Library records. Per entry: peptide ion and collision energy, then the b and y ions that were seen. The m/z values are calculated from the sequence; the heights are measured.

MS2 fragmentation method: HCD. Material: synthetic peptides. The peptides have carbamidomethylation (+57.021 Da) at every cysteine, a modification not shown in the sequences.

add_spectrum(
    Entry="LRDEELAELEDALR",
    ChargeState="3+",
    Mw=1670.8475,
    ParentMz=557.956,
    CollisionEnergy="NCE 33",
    mzs=[175.119, 257.635, 270.192, 288.203, 302.158, 322.156, 358.701, 359.240, 378.698, 385.219, 414.217, 474.267, 478.738, 514.262, 603.310, 643.305, 716.394, 756.389, 827.426, 845.436, 916.473, 956.468, 1029.557, 1069.552, 1313.622],
    intensities=[22, 1, 2, 10, 1, 4, 3, 41, 4, 3, 3, 62, 2, 11, 100, 79, 67, 63, 70, 43, 20, 84, 1, 5, 1],
    ann=["y1", "b4++", "b2", "y2", "y5++", "b5++", "y6++", "y3", "b6++", "b3", "b7++", "y4", "b8++", "b4", "y5", "b5", "y6", "b6", "b7", "y7", "y8", "b8", "y9", "b9", "b11"]
)

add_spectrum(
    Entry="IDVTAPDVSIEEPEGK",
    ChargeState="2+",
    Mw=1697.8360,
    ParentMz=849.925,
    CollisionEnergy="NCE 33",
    mzs=[147.113, 204.134, 229.118, 328.187, 333.177, 429.234, 430.230, 494.253, 500.271, 559.272, 600.293, 688.315, 712.351, 801.399, 888.431, 987.499, 1102.526, 1199.579, 1270.616, 1371.664, 1470.732],
    intensities=[2, 10, 29, 10, 2, 6, 45, 6, 6, 13, 9, 17, 1, 8, 19, 12, 7, 100, 15, 13, 1],
    ann=["y1", "y2", "b2", "b3", "y3", "b4", "y4", "y9++", "b5", "y5", "y11++", "y6", "b7", "y7", "y8", "y9", "y10", "y11", "y12", "y13", "y14"]
)

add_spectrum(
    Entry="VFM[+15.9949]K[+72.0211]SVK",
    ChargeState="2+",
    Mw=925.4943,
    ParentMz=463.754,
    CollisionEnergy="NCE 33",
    mzs=[147.113, 246.181, 247.144, 333.213, 394.180, 414.220, 533.329, 680.365, 827.433],
    intensities=[56, 6, 19, 25, 5, 26, 58, 92, 100],
    ann=["y1", "y2", "b2", "y3", "b3", "y6++", "y4", "y5", "y6"]
)

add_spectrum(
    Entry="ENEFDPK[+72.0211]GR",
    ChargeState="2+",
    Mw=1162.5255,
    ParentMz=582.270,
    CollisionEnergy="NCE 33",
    mzs=[175.119, 232.140, 244.093, 373.135, 520.204, 635.231, 732.284],
    intensities=[100, 85, 28, 12, 10, 4, 9],
    ann=["y1", "y2", "b2", "b3", "b4", "b5", "b6"]
)

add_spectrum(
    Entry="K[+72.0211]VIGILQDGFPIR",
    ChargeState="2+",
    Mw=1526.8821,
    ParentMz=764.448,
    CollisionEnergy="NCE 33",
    mzs=[175.119, 288.203, 300.192, 385.256, 413.276, 470.297, 583.381, 589.346, 704.373, 832.431, 945.515, 1058.599, 1115.621, 1228.705, 1327.773],
    intensities=[32, 21, 45, 19, 13, 11, 5, 34, 10, 25, 49, 14, 73, 100, 7],
    ann=["y1", "y2", "b2", "y3", "b3", "b4", "b5", "y5", "y6", "y7", "y8", "y9", "y10", "y11", "y12"]
)

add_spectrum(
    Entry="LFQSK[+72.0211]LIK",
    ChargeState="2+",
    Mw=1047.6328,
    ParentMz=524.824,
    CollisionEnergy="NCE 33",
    mzs=[147.113, 260.197, 261.160, 373.281, 468.282, 573.397, 660.429, 788.488, 935.556],
    intensities=[36, 14, 21, 17, 6, 10, 67, 100, 42],
    ann=["y1", "y2", "b2", "y3", "y7++", "y4", "y5", "y6", "y7"]
)

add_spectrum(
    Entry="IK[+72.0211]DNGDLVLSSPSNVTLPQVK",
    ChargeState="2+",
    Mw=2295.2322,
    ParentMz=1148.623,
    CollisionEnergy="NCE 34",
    mzs=[147.113, 246.181, 314.207, 429.234, 471.293, 543.277, 584.377, 685.424, 715.326, 1082.620, 1169.652, 1256.684, 1369.769, 1468.837],
    intensities=[10, 11, 29, 17, 100, 7, 13, 12, 14, 21, 14, 21, 18, 7],
    ann=["y1", "y2", "b2", "b3", "y4", "b4", "y5", "y6", "b6", "y10", "y11", "y12", "y13", "y14"]
)